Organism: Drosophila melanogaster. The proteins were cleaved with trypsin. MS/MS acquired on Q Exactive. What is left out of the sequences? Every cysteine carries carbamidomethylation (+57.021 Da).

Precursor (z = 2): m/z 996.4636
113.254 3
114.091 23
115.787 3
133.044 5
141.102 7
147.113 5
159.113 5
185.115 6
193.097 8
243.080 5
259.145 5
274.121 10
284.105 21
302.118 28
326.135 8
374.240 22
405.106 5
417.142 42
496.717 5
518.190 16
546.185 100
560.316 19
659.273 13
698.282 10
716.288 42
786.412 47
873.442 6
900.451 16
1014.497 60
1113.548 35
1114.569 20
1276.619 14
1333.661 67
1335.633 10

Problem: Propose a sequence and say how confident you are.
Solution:
#1 [+42.0106]-VCDELGYVNNPEWNLK, probability 0.90

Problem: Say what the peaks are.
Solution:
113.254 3 ?
114.091 23 a1
115.787 3 ?
133.044 5 C(cam) immonium
141.102 7 ?
147.113 5 y1
159.113 5 ?
185.115 6 ?
193.097 8 ?
243.080 5 ?
259.145 5 ?
274.121 10 a2
284.105 21 b2-H2O
302.118 28 b2
326.135 8 ?
374.240 22 y3
405.106 5 int. CDE
417.142 42 b3
496.717 5 ?
518.190 16 a4
546.185 100 b4
560.316 19 y4
659.273 13 b5
698.282 10 b6-H2O
716.288 42 b6
786.412 47 y6
873.442 6 ?
900.451 16 y7
1014.497 60 y8
1113.548 35 y9
1114.569 20 ?
1276.619 14 y10
1333.661 67 y11
1335.633 10 ?

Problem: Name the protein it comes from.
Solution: Male fertility factor kl3 (kl-3, A8Y5B7), residues 2201 to 2216.

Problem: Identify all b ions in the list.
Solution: b2, b3, b4, b5 and b6.